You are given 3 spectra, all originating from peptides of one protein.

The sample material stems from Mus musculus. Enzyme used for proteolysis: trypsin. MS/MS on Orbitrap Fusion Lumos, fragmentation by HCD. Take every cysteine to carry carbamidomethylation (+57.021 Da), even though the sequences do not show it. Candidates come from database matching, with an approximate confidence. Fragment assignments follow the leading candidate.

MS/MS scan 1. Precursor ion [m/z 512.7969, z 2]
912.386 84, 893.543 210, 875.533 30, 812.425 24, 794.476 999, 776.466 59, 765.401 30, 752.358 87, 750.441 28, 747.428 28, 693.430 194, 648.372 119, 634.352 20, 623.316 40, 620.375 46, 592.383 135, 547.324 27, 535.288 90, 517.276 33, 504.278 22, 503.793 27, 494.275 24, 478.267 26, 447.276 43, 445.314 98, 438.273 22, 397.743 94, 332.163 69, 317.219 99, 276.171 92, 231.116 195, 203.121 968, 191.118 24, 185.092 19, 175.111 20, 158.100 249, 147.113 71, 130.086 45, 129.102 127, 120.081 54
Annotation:
147.113	y1
317.219	y3
445.314	y4
592.383	y5
693.430	y6
794.476	y7
397.743	y7(2+)
893.543	y8
447.276	y8(2+)
231.116	b2
332.163	b3
765.401	b7
129.102	y1-18
130.086	y1-17
776.466	y7-18
875.533	y8-18
438.273	y8-18(2+)
203.121	a2
503.793	prec-18(2+)
504.278	prec-17(2+)
276.171	int(FK)
478.267	int(TTFK)
120.081	imm. F
Proposed sequence: MVTTFKGIK
How sure: high, 99%
Other possibilities: none in contention
Probably co-isolated: ICEEAFTR, 2+, precursor 513.24. Ions: y4 494.275, y5 623.316, y6 752.358, y7 912.386

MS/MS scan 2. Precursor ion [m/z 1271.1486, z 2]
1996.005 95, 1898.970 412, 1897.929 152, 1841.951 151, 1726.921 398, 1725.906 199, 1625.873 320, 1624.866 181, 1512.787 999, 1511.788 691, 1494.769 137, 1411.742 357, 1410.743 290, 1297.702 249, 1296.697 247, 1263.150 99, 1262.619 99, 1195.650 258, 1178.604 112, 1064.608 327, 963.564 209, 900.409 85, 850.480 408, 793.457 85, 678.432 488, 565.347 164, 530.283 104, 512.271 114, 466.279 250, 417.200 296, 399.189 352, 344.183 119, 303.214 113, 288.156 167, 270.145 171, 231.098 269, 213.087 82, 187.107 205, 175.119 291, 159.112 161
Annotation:
175.119	y1
303.214	y2
466.279	y3
565.347	y4
678.432	y5
793.457	y6
850.480	y7
963.564	y8
1064.608	y9
1195.650	y10
1296.697	y11
1410.743	y12
1511.788	y13
1624.866	y14
1725.906	y15
187.107	b2
288.156	b3
417.200	b4
530.283	b5
1494.769	y13-17
270.145	b3-18
399.189	b4-18
512.271	b5-18
159.112	a2
213.087	int(TE-18)
231.098	int(TE)
344.183	int(TEL)
1297.702	y11 iso1
1411.742	y12 iso1
1512.787	y13 iso1
1625.873	y14 iso1
1726.921	y15 iso1
Proposed sequence: SVTELNGDTITNTMTLGDIVYKR
How sure: high, 99%
Other possibilities: none in contention

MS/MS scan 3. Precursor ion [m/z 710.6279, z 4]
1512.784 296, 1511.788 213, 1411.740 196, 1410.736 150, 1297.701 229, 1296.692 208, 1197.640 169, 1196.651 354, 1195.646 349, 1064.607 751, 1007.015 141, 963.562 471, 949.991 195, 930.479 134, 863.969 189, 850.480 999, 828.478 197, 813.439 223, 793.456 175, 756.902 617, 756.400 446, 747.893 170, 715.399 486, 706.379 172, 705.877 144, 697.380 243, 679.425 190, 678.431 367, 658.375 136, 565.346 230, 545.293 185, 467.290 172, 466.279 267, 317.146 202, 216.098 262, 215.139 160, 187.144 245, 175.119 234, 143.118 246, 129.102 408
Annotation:
175.119	y1
466.279	y3
565.346	y4
678.431	y5
793.456	y6
850.480	y7
963.562	y8
1064.607	y9
1195.646	y10
1296.692	y11
1410.736	y12
705.877	y12(2+)
1511.788	y13
756.400	y13(2+)
715.399	b7
828.478	b8
747.893	y13-17(2+)
697.380	b7-18
1411.740	b14-18
143.118	a2
706.379	prec-17(4+)
187.144	int(TI-28)
215.139	int(TI)
216.098	int(TN)
317.146	int(TNT)
756.902	y13(2+) iso1
1196.651	y10 iso1
1297.701	y11 iso1
1512.784	y13 iso1
Proposed sequence: GIKSVTELNGDTITNTMTLGDIVYKR
How sure: high, 99%
Other possibilities: none in contention

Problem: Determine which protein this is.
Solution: Fatty acid-binding protein, liver (Fabp1, P12710).

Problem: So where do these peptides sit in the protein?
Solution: MVTTFKGIK (91-99), GIKSVTELNGDTITNTMTLGDIVYKR (97-122), SVTELNGDTITNTMTLGDIVYKR (100-122).

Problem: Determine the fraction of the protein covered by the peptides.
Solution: A total of 32 of 127 residues (25%).